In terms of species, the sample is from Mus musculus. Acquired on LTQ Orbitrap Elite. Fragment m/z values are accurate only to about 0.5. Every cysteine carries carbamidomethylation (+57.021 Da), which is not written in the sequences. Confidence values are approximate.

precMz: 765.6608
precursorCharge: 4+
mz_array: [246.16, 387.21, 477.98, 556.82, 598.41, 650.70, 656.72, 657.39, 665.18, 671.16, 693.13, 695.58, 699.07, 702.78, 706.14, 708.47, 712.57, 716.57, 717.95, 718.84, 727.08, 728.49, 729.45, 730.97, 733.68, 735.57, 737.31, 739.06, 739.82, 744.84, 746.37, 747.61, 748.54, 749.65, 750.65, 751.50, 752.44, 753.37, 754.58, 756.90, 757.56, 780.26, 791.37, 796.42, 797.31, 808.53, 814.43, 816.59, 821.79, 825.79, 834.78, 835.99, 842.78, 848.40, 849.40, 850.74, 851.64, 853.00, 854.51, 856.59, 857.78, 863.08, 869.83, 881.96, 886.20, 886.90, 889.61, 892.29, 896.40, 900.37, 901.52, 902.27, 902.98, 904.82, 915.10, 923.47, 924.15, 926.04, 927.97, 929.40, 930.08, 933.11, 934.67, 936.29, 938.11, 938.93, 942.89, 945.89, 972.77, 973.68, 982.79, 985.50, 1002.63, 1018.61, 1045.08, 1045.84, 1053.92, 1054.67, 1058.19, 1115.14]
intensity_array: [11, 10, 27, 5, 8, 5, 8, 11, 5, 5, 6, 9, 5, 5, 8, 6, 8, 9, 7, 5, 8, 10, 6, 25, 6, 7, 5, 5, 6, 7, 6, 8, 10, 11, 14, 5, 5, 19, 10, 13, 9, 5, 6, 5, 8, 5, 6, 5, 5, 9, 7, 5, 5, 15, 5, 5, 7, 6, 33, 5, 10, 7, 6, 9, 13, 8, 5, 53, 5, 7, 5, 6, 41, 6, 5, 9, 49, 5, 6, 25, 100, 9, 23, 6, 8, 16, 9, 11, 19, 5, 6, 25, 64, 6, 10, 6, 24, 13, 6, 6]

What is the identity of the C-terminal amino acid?
Lysine (K)

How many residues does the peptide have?
28 residues in total.

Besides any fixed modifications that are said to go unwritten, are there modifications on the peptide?
No reportable modification.

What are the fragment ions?
mz,ion
246.16,a2
387.21,b3
477.98,y8++
598.41,y11++ or y5-NH3
728.49,y6
729.45,y6 iso1
749.65,y21+++
796.42,b7-H2O
814.43,b7
854.51,y24+++
892.29,y25+++
924.15,b17-H2O++
929.40,y17++
933.11,b17++
972.77,y18++ or b18-H2O++
1053.92,b20++

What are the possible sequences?
CILLSNLSNTSHAPKLDPGSPELQQVLK [secure, 99%]

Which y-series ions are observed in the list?
y6, y8, y17, y21, y24 and y25.